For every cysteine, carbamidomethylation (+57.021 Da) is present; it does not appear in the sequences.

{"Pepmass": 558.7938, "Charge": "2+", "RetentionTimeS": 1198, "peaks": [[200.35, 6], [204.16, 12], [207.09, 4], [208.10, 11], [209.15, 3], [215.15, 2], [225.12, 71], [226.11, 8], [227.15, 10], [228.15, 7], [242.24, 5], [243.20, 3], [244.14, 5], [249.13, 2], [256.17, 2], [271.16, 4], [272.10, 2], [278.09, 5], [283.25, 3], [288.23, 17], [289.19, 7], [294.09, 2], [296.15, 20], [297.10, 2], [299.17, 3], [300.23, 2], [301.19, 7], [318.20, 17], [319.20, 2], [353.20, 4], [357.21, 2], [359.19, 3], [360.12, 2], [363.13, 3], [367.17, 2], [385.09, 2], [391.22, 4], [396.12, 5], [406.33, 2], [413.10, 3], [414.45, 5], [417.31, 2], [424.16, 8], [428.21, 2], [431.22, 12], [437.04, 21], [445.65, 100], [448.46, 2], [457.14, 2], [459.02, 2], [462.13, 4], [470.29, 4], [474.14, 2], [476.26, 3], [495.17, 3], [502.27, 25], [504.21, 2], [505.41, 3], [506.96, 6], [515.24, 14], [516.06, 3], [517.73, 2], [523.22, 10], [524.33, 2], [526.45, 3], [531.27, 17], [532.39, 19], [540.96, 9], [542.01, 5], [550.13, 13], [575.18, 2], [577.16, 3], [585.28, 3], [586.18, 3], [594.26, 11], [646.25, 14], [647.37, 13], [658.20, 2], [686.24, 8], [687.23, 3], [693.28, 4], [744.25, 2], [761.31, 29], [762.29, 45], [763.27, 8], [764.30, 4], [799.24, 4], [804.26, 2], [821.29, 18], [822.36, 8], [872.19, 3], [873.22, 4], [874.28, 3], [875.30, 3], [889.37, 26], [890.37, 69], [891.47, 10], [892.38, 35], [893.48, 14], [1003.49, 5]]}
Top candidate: SHAGAVYLNGK
Confidence: almost certain, 99%
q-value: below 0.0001; From protein: Iron(3+)-hydroxamate import ATP-binding protein FhuC (fhuC, P49938); Residues: 55-65; Organism: Bacillus subtilis; Precursor neutral mass: 1115.573 Da; Order not shown by the fragments: G10-K11
Peaks accounted for: 204.16 = y2 | 207.09 = b2-H2O | 225.12 = b2 | 278.09 = b3-H2O | 296.15 = b3 | 318.20 = y3 | 353.20 = b4 | 424.16 = b5 | 431.22 = y4 | 515.24 = y10(2+) | 523.22 = b6 | 524.33 = b6 isotope | 594.26 = y5 | 686.24 = b7 | 687.23 = b7 isotope | 693.28 = y6 | 799.24 = b8 | 821.29 = y8 | 822.36 = y8 isotope | 892.38 = y9 | 893.48 = y9 isotope

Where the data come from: The biological source of the sample is Bacillus subtilis subsp. subtilis NCIB 3610 = ATCC 6051 = DSM 10. The sample was digested using trypsin. The experiment used HCD for fragmentation. Fragments were measured at unit resolution, so match them within 0.5 m/z.